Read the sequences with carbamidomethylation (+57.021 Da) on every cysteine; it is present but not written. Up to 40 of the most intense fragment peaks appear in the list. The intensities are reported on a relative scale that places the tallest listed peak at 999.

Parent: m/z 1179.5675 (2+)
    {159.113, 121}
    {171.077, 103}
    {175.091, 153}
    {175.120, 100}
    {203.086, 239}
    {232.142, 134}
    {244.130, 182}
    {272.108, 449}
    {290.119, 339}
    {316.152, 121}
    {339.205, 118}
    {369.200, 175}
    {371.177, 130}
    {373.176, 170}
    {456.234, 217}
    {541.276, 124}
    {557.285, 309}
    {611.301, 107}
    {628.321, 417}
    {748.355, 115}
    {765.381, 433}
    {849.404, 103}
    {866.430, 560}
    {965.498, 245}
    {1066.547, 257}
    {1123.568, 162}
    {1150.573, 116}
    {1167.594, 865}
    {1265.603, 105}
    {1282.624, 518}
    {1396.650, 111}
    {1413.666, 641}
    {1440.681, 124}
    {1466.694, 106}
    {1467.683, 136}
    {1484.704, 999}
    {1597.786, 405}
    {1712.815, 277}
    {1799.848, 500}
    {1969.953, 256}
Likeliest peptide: MASVGLSDIAMDTTVTHATSHGR (near certain, 99%)
Formula: C96H160N30O35S2; Theoretical neutral mass: 2357.1104 Da; Error: +4.3 ppm; Explained intensity: 92%; Source protein: Basement membrane-specific heparan sulfate proteoglycan core protein (HSPG2, P98160); Position in protein: 702-724; Measured neutral mass: 2357.120 Da; Order taken from the database: M1-A2, G5-L6
Fragment matches: {"y14": 1484.704, "y11": 1167.594, "y13": 1413.666, "y8": 866.430, "y12": 1282.624, "y17": 1799.848, "b3-H2O": 272.108, "y7": 765.381, "y6": 628.321, "y15": 1597.786, "b3": 290.119, "y5": 557.285, "y16": 1712.815, "y10": 1066.547, "y19": 1969.953, "y9": 965.498, "b2": 203.086, "y4": 456.234, "int(SVG)": 244.130, "y3": 369.200, "int(GLSD)": 373.176, "a2": 175.091, "y14-NH3": 1467.683, "y2": 232.142, "b4-H2O": 371.177, "int(LSD)": 316.152, "y11-NH3": 1150.573, "y7-NH3": 748.355, "y13-NH3": 1396.650, "y14-H2O": 1466.694, "y12-NH3": 1265.603, "y8-NH3": 849.404, "y1": 175.120}

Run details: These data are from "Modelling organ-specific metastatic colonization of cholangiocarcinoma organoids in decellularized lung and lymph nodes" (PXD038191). This sample is of Homo sapiens origin. Digestion of the proteins employed trypsin. MS instrument: Orbitrap Fusion Lumos | fragmentation: HCD.